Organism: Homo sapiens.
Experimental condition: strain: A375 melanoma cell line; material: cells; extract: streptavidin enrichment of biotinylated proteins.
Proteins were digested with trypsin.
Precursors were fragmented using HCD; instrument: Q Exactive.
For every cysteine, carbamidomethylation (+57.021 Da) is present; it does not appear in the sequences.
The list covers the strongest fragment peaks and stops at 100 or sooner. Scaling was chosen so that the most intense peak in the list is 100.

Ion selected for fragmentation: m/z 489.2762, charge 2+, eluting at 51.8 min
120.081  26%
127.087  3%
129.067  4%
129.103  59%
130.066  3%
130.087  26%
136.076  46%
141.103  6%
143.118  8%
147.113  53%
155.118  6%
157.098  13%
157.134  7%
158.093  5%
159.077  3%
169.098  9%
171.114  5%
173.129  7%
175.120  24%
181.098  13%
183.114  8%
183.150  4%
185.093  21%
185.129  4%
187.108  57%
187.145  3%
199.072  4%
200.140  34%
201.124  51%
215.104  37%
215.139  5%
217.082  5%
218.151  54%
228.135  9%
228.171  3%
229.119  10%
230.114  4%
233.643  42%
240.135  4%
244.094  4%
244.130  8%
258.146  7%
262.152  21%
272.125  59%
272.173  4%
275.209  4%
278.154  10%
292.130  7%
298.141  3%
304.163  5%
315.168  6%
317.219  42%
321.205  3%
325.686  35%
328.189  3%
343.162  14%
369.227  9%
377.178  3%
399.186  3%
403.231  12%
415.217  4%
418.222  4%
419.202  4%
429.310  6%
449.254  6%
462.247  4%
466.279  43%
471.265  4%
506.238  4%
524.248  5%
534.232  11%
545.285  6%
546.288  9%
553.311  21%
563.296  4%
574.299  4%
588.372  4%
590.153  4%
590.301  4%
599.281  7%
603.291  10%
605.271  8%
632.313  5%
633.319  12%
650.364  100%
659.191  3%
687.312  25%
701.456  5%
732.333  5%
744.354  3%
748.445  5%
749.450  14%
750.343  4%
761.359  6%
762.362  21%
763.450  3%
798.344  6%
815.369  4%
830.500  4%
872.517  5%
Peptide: VDIPSPPPR
P(correct): 99%
Mods: none
Formula: C44H72N12O13
Mass error: +3.7 ppm
Cleavages seen: 7 of 8
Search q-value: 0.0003
Protein: Kelch domain-containing protein 4 (KLHDC4, Q8TBB5)
Residues: 110-118
Precursor neutral mass: 976.538 Da
Order taken from the database: V1-D2
Peak labels: {"158.093": "y(1)-17", "175.120": "y(1)", "187.108": "a(2)", "215.104": "b(2)", "233.643": "y(4)^2", "272.173": "y(2)", "325.686": "y(6)^2", "328.189": "b(3)", "369.227": "y(3)", "449.254": "y(4)-17", "466.279": "y(4)", "553.311": "y(5)", "650.364": "y(6)", "763.450": "y(7)"}